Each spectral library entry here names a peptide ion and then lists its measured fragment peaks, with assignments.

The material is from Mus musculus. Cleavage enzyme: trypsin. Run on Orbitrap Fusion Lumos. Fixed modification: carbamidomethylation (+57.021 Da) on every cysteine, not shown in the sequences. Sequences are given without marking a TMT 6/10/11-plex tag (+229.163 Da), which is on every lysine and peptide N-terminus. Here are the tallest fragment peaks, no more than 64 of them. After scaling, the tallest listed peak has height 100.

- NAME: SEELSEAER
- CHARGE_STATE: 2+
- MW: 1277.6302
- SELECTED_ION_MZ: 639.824
136.0760; 12,
141.0662; 7,
156.7087; 7,
158.0927; 22 y1-NH3,
173.1499; 10,
175.1192; 100 y1,
176.1599; 6,
199.0715; 11 internal-SE-H2O,
201.0873; 10 internal-EA,
216.0130; 6,
217.0825; 10 internal-SE,
230.1705; 69 whole tag,
240.0985; 10,
241.0824; 11 internal-EE-H2O,
258.1088; 36,
259.0923; 10 internal-EE,
269.1251; 10,
281.0784; 6,
287.1361; 8 y2-NH3,
304.1613; 9 y2,
310.1038; 16,
317.2031; 16 b1,
327.1304; 10,
355.1265; 9,
358.1720; 7 y3-NH3,
375.1994; 30 y3,
376.2762; 36,
418.2506; 8 a2,
446.2447; 14 b2,
456.1742; 8,
467.1411; 9,
484.1686; 17,
487.3083; 7,
505.3194; 13,
529.2812; 7,
547.2939; 16 a3,
575.2886; 44 b3,
575.3572; 6,
578.2928; 7,
591.2766; 14 y5,
618.4041; 23,
625.5535; 6,
630.8178; 8 parent-H2O 2+,
660.3783; 11 a4,
688.3726; 36 b4,
689.4404; 24,
704.3585; 19 y6,
757.3922; 13 b5-H2O,
775.4036; 32 b5,
833.4019; 15 y7,
876.4521; 21 a6,
886.4399; 7 b6-H2O,
904.4468; 30 b6,
962.4435; 7 y8,
975.4845; 16 b7,
997.3679; 6,
1049.4744; 20,
1104.5027; 7,
1105.5040; 8,
1106.5006; 19,
1107.4868; 7,
1120.5118; 30,
1121.5127; 53,
1124.5190; 28
Estimated confidence: high

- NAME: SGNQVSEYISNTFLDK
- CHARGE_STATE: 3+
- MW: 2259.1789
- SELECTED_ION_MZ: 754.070
120.0812; 16 immonium F,
136.0761; 75 immonium Y,
155.0819; 5,
159.0921; 43,
176.1602; 4,
197.1290; 5,
199.0718; 8 internal-SE-H2O,
202.0828; 5 internal-SN,
215.1396; 4,
217.0824; 10 internal-SE,
221.1290; 5,
226.0828; 6,
230.1708; 69 whole tag,
248.1814; 12,
249.1604; 9,
253.1509; 8,
285.1202; 7 internal-SNT-H2O,
303.1308; 6 internal-SNT,
308.6671; 12,
315.2137; 8,
316.1301; 7,
327.1774; 6,
355.2086; 14,
358.2013; 8,
374.2246; 6 b2,
376.2769; 100 y1,
392.7122; 10,
401.7175; 6,
434.2613; 9,
475.3453; 15,
488.2680; 19 b3,
490.8037; 7,
491.3039; 40 y2,
505.2945; 12,
517.2706; 6,
532.3668; 22,
548.3043; 8,
588.3315; 14 a4,
604.3882; 43 y3,
616.3267; 73 b4,
629.4200; 60,
649.3520; 5,
677.3474; 14,
687.4003; 11 a5,
715.3952; 33 b5,
734.3689; 46,
751.4573; 23 y4,
784.4168; 12 b6-H2O,
802.4275; 22 b6,
819.4579; 27,
847.4526; 60,
852.5035; 7 y5,
903.4752; 20 a7,
913.4588; 10 b7-H2O,
931.4697; 73 b7,
966.5470; 5 y6,
1005.5350; 8,
1033.5276; 14,
1036.5558; 6 y7-NH3,
1053.5800; 9 y7,
1066.5376; 12 a8,
1094.5338; 30 b8,
1162.5745; 21,
1207.6190; 5 b9
Estimated confidence: high